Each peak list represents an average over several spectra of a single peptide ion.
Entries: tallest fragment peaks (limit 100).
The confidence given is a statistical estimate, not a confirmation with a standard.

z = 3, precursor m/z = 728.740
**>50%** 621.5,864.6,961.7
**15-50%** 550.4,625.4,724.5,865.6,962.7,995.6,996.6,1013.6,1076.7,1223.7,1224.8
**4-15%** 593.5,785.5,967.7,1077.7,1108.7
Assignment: PIYNHVTGLLDPPELIAPPK
Chance of being right: 0.90
PTMs: none
Monoisotopic mass: 2183.1990 Da
Residues whose order the peaks leave open: P1-H5, T7-L9, P13-K20
Marked peaks: y9 at 961.7, y6-NH3 at 621.5, y8 at 864.6, b9 at 995.6, y9 M+1 at 962.7, b11 at 1223.7, b5 at 625.4, b6 at 724.5, y8 M+1 at 865.6, y10 at 1076.7, b9 M+1 at 996.6, b11 M+1 at 1224.8, b10 at 1108.7, a9 at 967.7, y10 M+1 at 1077.7

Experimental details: The sample material stems from Zea mays. How were the ions fragmented? By HCD. Fragments were measured at unit resolution, so match them within 0.5 m/z.